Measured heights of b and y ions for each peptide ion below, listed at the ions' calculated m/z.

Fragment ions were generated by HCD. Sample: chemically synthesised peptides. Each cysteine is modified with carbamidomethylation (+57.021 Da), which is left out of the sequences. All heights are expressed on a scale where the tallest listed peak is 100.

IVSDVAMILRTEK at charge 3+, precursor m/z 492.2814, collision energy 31
- 147.113 [14] "y1"
- 213.160 [23] "b2"
- 377.203 [3] "y3"
- 380.240 [2] "y6^2"
- 445.760 [5] "y7^2"
- 481.279 [12] "y8^2"
- 530.813 [20] "y9^2"
- 533.304 [7] "y4"
- 588.326 [9] "y10^2"
- 631.842 [100] "y11^2"
- 646.388 [19] "y5"
- 681.376 [31] "y12^2"
- 759.472 [21] "y6"
- 890.513 [24] "y7"
- 961.550 [24] "y8"
- 1060.618 [3] "y9"
- 1175.645 [1] "y10"

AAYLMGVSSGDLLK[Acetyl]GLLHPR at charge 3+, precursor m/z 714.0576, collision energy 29
- 143.081 [7] "b2"
- 175.119 [2] "y1"
- 272.172 [55] "y2"
- 306.145 [78] "b3"
- 409.231 [37] "y3"
- 419.229 [25] "b4"
- 522.315 [11] "y4"
- 544.851 [6] "y9^2"
- 550.269 [5] "b5"
- 602.364 [1] "y10^2"
- 607.291 [1] "b6"
- 630.875 [8] "y11^2"
- 635.399 [4] "y5"
- 674.391 [14] "y12^2"
- 692.420 [39] "y6"
- 706.359 [2] "b7"
- 717.907 [49] "y13^2"
- 767.441 [19] "y14^2"
- 795.952 [100] "y15^2"
- 861.472 [94] "y16^2"
- 918.014 [27] "y17^2"
- 975.610 [16] "y8"
- 999.546 [7] "y18^2"
- 1088.694 [7] "y9"
- 1203.721 [4] "y10"
- 1260.742 [8] "y11"
- 1347.774 [5] "y12"
- 1434.806 [6] "y13"

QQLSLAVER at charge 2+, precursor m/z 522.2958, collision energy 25
- 175.119 [8] "y1"
- 257.124 [20] "b2"
- 294.179 [1] "y5^2"
- 304.162 [20] "y2"
- 337.695 [1] "y6^2"
- 370.208 [7] "b3"
- 394.237 [9] "y7^2"
- 403.230 [32] "y3"
- 457.241 [1] "b4"
- 458.267 [2] "y8^2"
- 474.267 [86] "y4"
- 587.351 [46] "y5"
- 674.383 [100] "y6"
- 787.467 [71] "y7"
- 915.526 [4] "y8"

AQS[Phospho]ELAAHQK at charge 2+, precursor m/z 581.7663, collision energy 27
- 147.113 [48] "y1"
- 200.103 [90] "b2"
- 275.171 [43] "y2"
- 367.101 [26] "b3"
- 412.230 [49] "y3"
- 482.218 [25] "y8^2"
- 483.267 [71] "y4"
- 496.144 [14] "b4"
- 508.714 [12] "b9^2"
- 554.305 [100] "y5"
- 667.389 [65] "y6"
- 796.431 [72] "y7"
- 888.361 [19] "b8"
- 963.430 [96] "y8"
- 1016.420 [12] "b9"

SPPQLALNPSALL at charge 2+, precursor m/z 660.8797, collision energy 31
- 132.102 [12] "y1"
- 185.092 [17] "b2"
- 245.186 [90] "y2"
- 410.203 [9] "b4"
- 500.308 [48] "y5"
- 523.287 [15] "b5"
- 594.325 [37] "b6"
- 614.351 [16] "y6"
- 707.409 [76] "b7"
- 798.472 [7] "y8"
- 821.452 [100] "b8"
- 1005.536 [11] "b10"
- 1076.573 [88] "b11"
- 1189.658 [7] "b12"

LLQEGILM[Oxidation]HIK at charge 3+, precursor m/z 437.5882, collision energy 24
- 147.113 [16] "y1"
- 227.175 [42] "b2"
- 260.197 [10] "y2"
- 329.191 [10] "y5^2"
- 355.234 [6] "b3"
- 397.256 [10] "y3"
- 414.244 [16] "y7^2"
- 478.765 [22] "y8^2"
- 484.277 [6] "b4"
- 541.298 [12] "b5"
- 542.795 [100] "y9^2"
- 544.291 [22] "y4"
- 599.337 [94] "y10^2"
- 654.382 [4] "b6"
- 657.375 [44] "y5"
- 770.459 [4] "y6"
- 827.481 [30] "y7"
- 956.523 [24] "y8"

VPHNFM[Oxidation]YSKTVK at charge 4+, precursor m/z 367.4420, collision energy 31
- 147.113 [100] "y1"
- 159.113 [6] "y4^3"
- 197.128 [4] "b2"
- 238.166 [3] "y4^2"
- 246.181 [29] "y2"
- 281.682 [9] "y5^2"
- 334.187 [5] "b3"
- 347.229 [51] "y3"
- 363.213 [16] "y6^2"
- 371.671 [2] "b6^2"
- 424.213 [60] "y10^3"
- 436.731 [12] "y7^2"
- 448.230 [5] "b4"
- 456.564 [44] "y11^3"
- 475.324 [31] "y4"
- 510.265 [9] "y8^2"
- 562.356 [73] "y5"
- 567.287 [28] "y9^2"
- 611.290 [4] "b10^2"
- 635.816 [40] "y10^2"
- 725.419 [65] "y6"
- 742.334 [6] "b6"
- 872.455 [14] "y7"
- 1019.523 [6] "y8"
- 1133.566 [4] "y9"

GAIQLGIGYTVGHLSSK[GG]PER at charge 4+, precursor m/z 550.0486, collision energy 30
- 129.066 [7] "b2"
- 175.119 [6] "y1"
- 201.111 [2] "y3^2"
- 242.150 [34] "b3"
- 322.180 [2] "y4^2"
- 370.208 [9] "b4"
- 401.214 [26] "y3"
- 409.212 [1] "y6^2"
- 442.237 [4] "y11^3"
- 465.754 [1] "y7^2"
- 483.293 [6] "b5"
- 496.592 [2] "y12^3"
- 515.599 [1] "y13^3"
- 534.283 [13] "y8^2"
- 540.314 [12] "b6"
- 553.293 [3] "y14^3"
- 562.794 [30] "y9^2"
- 572.301 [1] "y15^3"
- 609.995 [2] "y16^3"
- 612.328 [33] "y10^2"
- 634.343 [2] "b13^2"
- 643.352 [3] "y4"
- 653.398 [2] "b7"
- 662.852 [65] "y11^2"
- 710.420 [5] "b8"
- 730.384 [7] "y5"
- 744.384 [22] "y12^2"
- 772.894 [100] "y13^2"
- 817.416 [26] "y6"
- 829.436 [7] "y14^2"
- 857.947 [27] "y15^2"
- 873.483 [2] "b9"
- 914.489 [10] "y16^2"
- 930.500 [14] "y7"
- 1067.559 [3] "y8"
- 1124.581 [7] "y9"

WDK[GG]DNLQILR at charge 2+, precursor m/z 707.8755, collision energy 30
- 175.119 [40] "y1"
- 288.203 [48] "y2"
- 302.114 [9] "b2"
- 401.287 [48] "y3"
- 529.346 [51] "y4"
- 544.251 [20] "b3"
- 557.322 [44] "y8^2"
- 614.836 [17] "y9^2"
- 620.820 [4] "b9^2"
- 642.430 [27] "y5"
- 659.278 [7] "b4"
- 756.473 [52] "y6"
- 871.500 [100] "y7"
- 886.405 [7] "b6"
- 1014.464 [4] "b7"
- 1113.637 [33] "y8"
- 1127.548 [3] "b8"
- 1228.664 [37] "y9"
- 1240.632 [13] "b9"

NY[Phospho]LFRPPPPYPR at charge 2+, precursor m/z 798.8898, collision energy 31
- 175.119 [8] "y1"
- 272.172 [17] "y2"
- 358.080 [12] "b2"
- 471.164 [9] "b3"
- 484.723 [5] "b7^2"
- 490.277 [16] "y8^2"
- 532.288 [2] "y4"
- 533.250 [3] "b8^2"
- 563.811 [12] "y9^2"
- 620.353 [13] "y10^2"
- 629.341 [8] "y5"
- 726.393 [6] "y6"
- 741.868 [2] "y11^2"
- 774.333 [63] "b5"
- 823.446 [100] "y7"
- 871.386 [5] "b6"
- 1325.608 [20] "b10"